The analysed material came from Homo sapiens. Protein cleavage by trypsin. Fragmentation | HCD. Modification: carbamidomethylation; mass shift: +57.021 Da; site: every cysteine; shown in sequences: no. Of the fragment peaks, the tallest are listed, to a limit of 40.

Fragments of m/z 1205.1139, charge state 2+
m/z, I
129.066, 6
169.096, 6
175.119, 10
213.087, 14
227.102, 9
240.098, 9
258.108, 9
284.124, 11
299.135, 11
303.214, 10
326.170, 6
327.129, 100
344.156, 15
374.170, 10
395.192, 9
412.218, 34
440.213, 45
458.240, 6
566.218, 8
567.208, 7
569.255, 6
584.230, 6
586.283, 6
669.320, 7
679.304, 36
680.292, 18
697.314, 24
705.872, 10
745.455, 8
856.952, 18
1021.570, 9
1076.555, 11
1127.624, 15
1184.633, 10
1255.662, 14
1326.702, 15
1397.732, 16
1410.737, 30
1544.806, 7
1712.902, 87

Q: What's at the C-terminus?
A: R, arginine.

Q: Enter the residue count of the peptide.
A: A total of 21 residues.

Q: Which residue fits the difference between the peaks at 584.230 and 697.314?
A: The gap comes to 113.084. The residue that fits is leucine or isoleucine (L/I), residue mass 113.084.

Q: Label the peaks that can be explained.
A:
* 175.119 = y_1 +R
* 303.214 = y_2 +K
* 745.455 = y_6
* 1021.570 = y_8 +FE
* 1184.633 = y_9 +Y
* 1255.662 = y_10 +A
* 1326.702 = y_11 +A
* 1397.732 = y_12 +A
* 1544.806 = y_13 +F
* 1712.902 = y_15 +PA
* 856.952 = y_15++
* 1076.555 = y_19++
* 258.108 = b_2 +EQ
* 584.230 = b_5 +PDN
* 697.314 = b_6 +I
* 240.098 = b_2-H2O
* 566.218 = b_5-H2O
* 567.208 = b_5-NH3
* 679.304 = b_6-H2O
* 680.292 = b_6-NH3
* 669.320 = a_6
* 169.096 = PA internal
* 213.087 = PD internal
* 327.129 = PDN internal
* 440.213 = PDNI internal
* 458.240 = PAFAA internal

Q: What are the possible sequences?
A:
- EQPDNIPAFAAAYFESLLEKR (very high)